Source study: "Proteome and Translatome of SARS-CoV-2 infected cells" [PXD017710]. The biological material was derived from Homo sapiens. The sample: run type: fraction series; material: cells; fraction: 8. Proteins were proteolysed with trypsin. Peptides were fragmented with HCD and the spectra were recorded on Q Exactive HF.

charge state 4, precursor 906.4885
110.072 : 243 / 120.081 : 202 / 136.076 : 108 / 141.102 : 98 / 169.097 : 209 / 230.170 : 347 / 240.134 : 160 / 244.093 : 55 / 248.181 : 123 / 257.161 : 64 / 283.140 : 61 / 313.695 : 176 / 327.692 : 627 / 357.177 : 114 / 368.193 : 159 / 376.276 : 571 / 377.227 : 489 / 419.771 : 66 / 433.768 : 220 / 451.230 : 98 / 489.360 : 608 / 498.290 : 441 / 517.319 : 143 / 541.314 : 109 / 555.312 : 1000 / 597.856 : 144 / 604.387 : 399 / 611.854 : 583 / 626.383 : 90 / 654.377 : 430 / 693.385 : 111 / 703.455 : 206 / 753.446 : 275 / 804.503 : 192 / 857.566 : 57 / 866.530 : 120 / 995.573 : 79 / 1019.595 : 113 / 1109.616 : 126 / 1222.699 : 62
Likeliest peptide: [TMT6plex]-VSTHVIENIYLPAAQTMNSGTFNTTVDIK[TMT6plex]
Estimated confidence: 0.99
Mods: a TMT 6/10/11-plex tag on the N-terminus and a TMT 6/10/11-plex tag on K29
Error: +3.6 ppm
Bond coverage: 14 of 28
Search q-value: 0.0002
From protein: Dynamin-like GTPase OPA1, mitochondrial (OPA1, O60313)
Position in protein: 628-656
Taxon: Homo sapiens
Neutral mass: 3621.925 Da
Annotated peaks: [(376.276, "y1 +K[TMT6plex]"), (489.360, "y2 +I"), (604.387, "y3 +D"), (703.455, "y4 +V"), (804.503, "y5 +T"), (1019.595, "y7 +NT"), (517.319, "b3 +[TMT6plex]-VST"), (654.377, "b4 +H"), (327.692, "b4++"), (753.446, "b5 +V"), (377.227, "b5++"), (866.530, "b6 +I"), (433.768, "b6++"), (995.573, "b7 +E"), (498.290, "b7++"), (1109.616, "b8 +N"), (555.312, "b8++"), (1222.699, "b9 +I"), (611.854, "b9++"), (693.385, "b10++ +Y"), (626.383, "a4"), (141.102, "internal-PA-CO"), (169.097, "internal-PA"), (240.134, "internal-PAA"), (244.093, "internal-EN"), (357.177, "internal-IEN"), (368.193, "internal-PAAQ"), (110.072, "immonium H"), (120.081, "immonium F"), (136.076, "immonium Y"), (230.170, "cleaved tag")]